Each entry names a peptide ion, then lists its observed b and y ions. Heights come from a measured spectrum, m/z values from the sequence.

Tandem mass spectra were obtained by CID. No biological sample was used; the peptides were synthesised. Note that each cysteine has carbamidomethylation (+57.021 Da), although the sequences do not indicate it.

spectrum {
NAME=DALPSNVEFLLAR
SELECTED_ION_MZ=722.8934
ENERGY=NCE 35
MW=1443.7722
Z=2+
246.156 = 1% y2
300.155 = 5% b3
359.240 = 2% y3
472.324 = 2% y4
573.319 = 100% y10++
619.393 = 2% y5
629.861 = 14% y11++
697.352 = 2% b7
748.435 = 6% y6
847.504 = 2% y7
961.547 = 1% y8
1048.579 = 1% y9
1086.547 = 2% b10
1145.631 = 33% y10
1199.631 = 2% b11
}

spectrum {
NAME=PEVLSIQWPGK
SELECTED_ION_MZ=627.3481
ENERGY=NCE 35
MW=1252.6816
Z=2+
204.134 = 3% y2
227.103 = 40% b2
301.187 = 45% y3
326.171 = 47% b3
439.255 = 30% b4
487.266 = 39% y4
514.300 = 2% y9++
526.287 = 12% b5
578.822 = 1% y10++
615.325 = 30% y5
639.371 = 4% b6
728.409 = 32% y6
767.430 = 21% b7
815.441 = 100% y7
928.525 = 77% y8
953.509 = 29% b8
1027.594 = 78% y9
1050.562 = 3% b9
1107.583 = 2% b10
1156.636 = 7% y10
}

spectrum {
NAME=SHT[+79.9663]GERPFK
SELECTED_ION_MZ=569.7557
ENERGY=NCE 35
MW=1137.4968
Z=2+
225.098 = 71% b2
294.181 = 3% y2
296.592 = 1% b5++
367.203 = 4% y6++
374.642 = 2% b6++
391.234 = 34% y3
406.112 = 20% b3
423.169 = 14% b7++
457.710 = 4% y7++
463.134 = 3% b4
496.703 = 12% b8++
526.240 = 16% y8++
547.335 = 43% y4
592.176 = 19% b5
676.378 = 4% y5
733.399 = 100% y6
748.277 = 33% b6
845.330 = 2% b7
914.413 = 29% y7
992.399 = 9% b8
}

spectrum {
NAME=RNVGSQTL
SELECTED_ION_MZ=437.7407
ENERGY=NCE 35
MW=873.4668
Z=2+
132.102 = 6% y1
233.150 = 29% y2
271.151 = 4% b2
321.670 = 4% b6++
361.208 = 9% y3
370.220 = 12% b3
372.193 = 100% b7++
427.241 = 7% b4
448.240 = 2% y4
505.262 = 5% y5
514.273 = 9% b5
604.330 = 5% y6
642.332 = 48% b6
718.373 = 1% y7
743.379 = 43% b7
}

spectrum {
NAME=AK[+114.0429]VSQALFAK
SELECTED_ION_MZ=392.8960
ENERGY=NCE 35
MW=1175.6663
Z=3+
147.113 = 5% y1
157.595 = 3% b2++
183.113 = 2% y3++
207.129 = 4% b3++
218.150 = 6% y2
239.655 = 19% y4++
250.645 = 12% b4++
275.173 = 15% y5++
314.182 = 54% b2
339.203 = 14% y6++
350.193 = 62% b6++
365.218 = 91% y3
382.719 = 25% y7++
406.735 = 37% b7++
413.251 = 23% b3
432.253 = 26% y8++
478.302 = 78% y4
480.269 = 7% b8++
500.283 = 8% b4
515.788 = 2% b9++
549.340 = 100% y5
553.322 = 2% y9++
628.341 = 17% b5
677.398 = 7% y6
699.378 = 21% b6
764.430 = 2% y7
}

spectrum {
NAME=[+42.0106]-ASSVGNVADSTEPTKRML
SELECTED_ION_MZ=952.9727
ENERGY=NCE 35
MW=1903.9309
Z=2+
387.187 = 9% b4
419.243 = 9% y3
444.209 = 6% b5
531.784 = 1% y9++
547.338 = 4% y4
558.252 = 5% b6
589.298 = 1% y10++
624.816 = 2% y11++
648.386 = 3% y5
657.320 = 53% b7
674.350 = 5% y12++
728.357 = 7% b8
731.372 = 6% y13++
745.439 = 100% y6
759.883 = 22% y14++
809.417 = 9% y15++
821.905 = 16% b16++
843.384 = 4% b9
852.933 = 12% y16++
874.482 = 18% y7
887.425 = 15% b17++
896.449 = 22% y17++
930.416 = 7% b10
975.529 = 12% y8
1062.561 = 100% y9
1160.507 = 3% b12
1177.588 = 28% y10
1248.625 = 61% y11
1257.559 = 1% b13
1347.694 = 10% y12
1461.737 = 7% y13
1518.758 = 26% y14
1617.827 = 2% y15
}

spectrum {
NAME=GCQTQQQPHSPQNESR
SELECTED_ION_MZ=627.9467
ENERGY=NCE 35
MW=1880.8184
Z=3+
218.059 = 10% b2
262.151 = 4% y2
346.118 = 4% b3
447.166 = 9% b4
477.723 = 4% y8++
526.249 = 39% y9++
533.230 = 1% b9++
575.224 = 7% b5
576.746 = 3% b10++
590.279 = 22% y10++
654.308 = 37% y11++
703.283 = 6% b6
718.337 = 27% y12++
730.348 = 7% y6
768.861 = 95% y13++
810.845 = 5% b14++
817.380 = 5% y7
831.341 = 9% b7
832.890 = 100% y14++
1051.492 = 3% y9
}

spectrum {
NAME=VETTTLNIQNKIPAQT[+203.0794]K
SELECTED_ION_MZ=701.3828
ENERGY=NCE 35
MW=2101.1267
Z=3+
229.118 = 3% b2
330.166 = 1% b3
374.198 = 7% y5++
532.261 = 1% b5
615.838 = 2% y9++
645.345 = 8% b6
650.336 = 1% y4
672.380 = 2% y10++
678.380 = 40% b12++
729.402 = 5% y11++
747.388 = 100% y5
759.388 = 2% b7
785.944 = 7% y12++
826.454 = 2% b15++
836.467 = 10% y13++
872.472 = 2% b8
886.991 = 7% y14++
937.515 = 22% y15++
1000.531 = 1% b9
1002.036 = 1% y16++
1114.574 = 1% b10
1242.669 = 4% b11
1355.753 = 4% b12
}

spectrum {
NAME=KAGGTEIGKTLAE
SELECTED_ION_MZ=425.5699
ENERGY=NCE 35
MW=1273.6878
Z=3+
148.060 = 18% y1
219.098 = 9% y2
272.640 = 4% b6++
309.676 = 6% y6++
329.182 = 19% b7++
357.693 = 5% b8++
366.219 = 24% y7++
415.230 = 3% b5
433.229 = 1% y4
472.264 = 3% b10++
509.774 = 1% y10++
528.806 = 28% b11++
538.285 = 2% y11++
544.273 = 58% b6
561.324 = 5% y5
564.325 = 100% b12++
573.804 = 3% y12++
618.346 = 64% y6
657.357 = 8% b7
714.378 = 1% b8
731.430 = 9% y7
}

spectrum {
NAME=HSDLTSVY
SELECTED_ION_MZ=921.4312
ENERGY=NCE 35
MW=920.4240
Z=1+
340.125 = 5% b3
453.209 = 12% b4
554.257 = 15% b5
641.289 = 15% b6
740.357 = 100% b7
}

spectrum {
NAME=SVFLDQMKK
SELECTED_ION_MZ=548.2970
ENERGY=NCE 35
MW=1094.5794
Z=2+
187.108 = 7% b2
275.208 = 2% y2
334.176 = 11% b3
406.248 = 2% y3
447.260 = 4% b4
455.247 = 100% y7++
504.781 = 5% y8++
534.307 = 18% y4
562.287 = 3% b5
649.334 = 23% y5
690.346 = 1% b6
762.418 = 23% y6
821.386 = 6% b7
909.486 = 43% y7
949.481 = 3% b8
}

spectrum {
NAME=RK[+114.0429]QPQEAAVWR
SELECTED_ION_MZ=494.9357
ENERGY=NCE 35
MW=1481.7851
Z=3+
175.119 = 2% y1
264.156 = 8% b3++
312.682 = 9% b4++
361.198 = 24% y2
366.195 = 21% y6++
376.712 = 100% b5++
399.246 = 6% b2
430.225 = 4% y7++
441.233 = 75% b6++
460.267 = 34% y3
476.752 = 91% b7++
478.751 = 72% y8++
512.270 = 32% b8++
527.305 = 76% b3
531.304 = 49% y4
542.780 = 5% y9++
561.804 = 16% b9++
602.341 = 63% y5
624.358 = 3% b4
654.844 = 6% b10++
663.849 = 1% y10++
731.383 = 67% y6
752.416 = 22% b5
859.442 = 2% y7
956.495 = 3% y8
}